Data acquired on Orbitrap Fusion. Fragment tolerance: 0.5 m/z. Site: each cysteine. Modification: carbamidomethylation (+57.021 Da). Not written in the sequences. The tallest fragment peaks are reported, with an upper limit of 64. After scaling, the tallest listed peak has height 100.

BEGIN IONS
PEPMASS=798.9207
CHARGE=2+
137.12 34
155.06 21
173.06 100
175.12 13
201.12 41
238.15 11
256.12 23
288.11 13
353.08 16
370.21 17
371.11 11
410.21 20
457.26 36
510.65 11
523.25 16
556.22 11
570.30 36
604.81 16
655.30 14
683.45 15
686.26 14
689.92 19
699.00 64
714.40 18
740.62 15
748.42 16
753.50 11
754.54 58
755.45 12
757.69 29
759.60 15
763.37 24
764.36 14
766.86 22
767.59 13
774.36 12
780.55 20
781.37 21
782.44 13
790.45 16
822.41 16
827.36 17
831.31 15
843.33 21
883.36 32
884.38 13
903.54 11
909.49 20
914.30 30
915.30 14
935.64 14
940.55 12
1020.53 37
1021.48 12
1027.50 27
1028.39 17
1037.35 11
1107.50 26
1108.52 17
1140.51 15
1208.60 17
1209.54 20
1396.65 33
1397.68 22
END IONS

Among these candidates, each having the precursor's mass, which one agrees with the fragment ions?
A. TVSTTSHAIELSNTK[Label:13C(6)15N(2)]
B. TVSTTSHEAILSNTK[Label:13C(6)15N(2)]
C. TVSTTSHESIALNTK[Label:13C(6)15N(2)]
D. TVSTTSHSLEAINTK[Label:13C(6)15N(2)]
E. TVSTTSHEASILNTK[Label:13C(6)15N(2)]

Answer: B
Matches (b and y ions) = 20 for A, 24 for B, 18 for C, 19 for D and 21 for E.

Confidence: 99%
Peak assignments:
- y1-H2O, 137.12
- y1, 155.06
- a2, 173.06
- b2, 201.12
- y2-H2O, 238.15
- y2, 256.12
- b3, 288.11
- y3, 370.21
- y4, 457.26
- y9 2+, 510.65
- y5, 570.30
- y11 2+, 604.81
- y12 2+, 655.30
- y6, 683.45
- a7, 686.26
- y13 2+, 699.00
- b7, 714.40
- y14 2+, 748.42
- y7, 754.54
- y7 isotope, 755.45
- b8, 843.33
- y8, 883.36
- y8 isotope, 884.38
- b9, 914.30
- b9 isotope, 915.30
- y9, 1020.53
- y9 isotope, 1021.48
- b10, 1027.50
- b10 isotope, 1028.39
- y10, 1107.50
- y10 isotope, 1108.52
- b11, 1140.51
- y11, 1208.60
- b12-H2O, 1209.54
- y13, 1396.65
- y13 isotope, 1397.68